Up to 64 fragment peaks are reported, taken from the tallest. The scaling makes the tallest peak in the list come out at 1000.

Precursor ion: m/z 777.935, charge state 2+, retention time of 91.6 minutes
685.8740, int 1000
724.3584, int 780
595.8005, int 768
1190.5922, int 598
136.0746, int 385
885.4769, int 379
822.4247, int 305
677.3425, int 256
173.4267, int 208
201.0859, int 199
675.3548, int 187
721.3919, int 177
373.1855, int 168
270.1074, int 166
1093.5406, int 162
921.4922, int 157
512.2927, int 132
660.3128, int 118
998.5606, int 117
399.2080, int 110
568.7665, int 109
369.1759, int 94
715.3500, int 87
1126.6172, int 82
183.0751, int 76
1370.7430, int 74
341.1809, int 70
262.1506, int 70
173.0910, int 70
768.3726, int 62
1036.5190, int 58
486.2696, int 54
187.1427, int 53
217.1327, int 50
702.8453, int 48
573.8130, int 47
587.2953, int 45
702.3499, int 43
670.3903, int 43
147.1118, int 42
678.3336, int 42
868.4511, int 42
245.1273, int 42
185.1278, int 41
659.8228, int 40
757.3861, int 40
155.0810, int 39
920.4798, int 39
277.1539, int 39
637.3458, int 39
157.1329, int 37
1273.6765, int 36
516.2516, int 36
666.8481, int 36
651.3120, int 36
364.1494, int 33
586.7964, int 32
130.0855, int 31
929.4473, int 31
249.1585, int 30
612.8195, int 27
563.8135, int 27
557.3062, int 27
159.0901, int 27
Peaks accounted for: 130.0855 -> y1-NH3+, 147.1118 -> y1+, 157.1329 -> a2+, 185.1278 -> b2+, 373.1855 -> internal PFQ, 486.2696 -> internal PFQL, 557.3062 -> b5+, 563.8135 -> y9++, 637.3458 -> y10++, 670.3903 -> b6+, 685.8740 -> y11++, 721.3919 -> y12++, 868.4511 -> y7-NH3+, 885.4769 -> y7+, 998.5606 -> y8+, 1126.6172 -> y9+, 1273.6765 -> y10+, 1370.7430 -> y11+
Best match: IAPFQLPIRENEK
Posterior probability: 0.99
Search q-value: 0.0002; Precursor neutral mass: 1553.855 Da; Residues the ladder does not order: P7-E12

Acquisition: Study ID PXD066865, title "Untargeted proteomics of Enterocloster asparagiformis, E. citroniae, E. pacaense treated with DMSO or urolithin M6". Experimental condition: material: cell lysate; treatment: vehicle (DMSO); time: 4 h. Cleaved with trypsin. Note that the instrument was Orbitrap Fusion.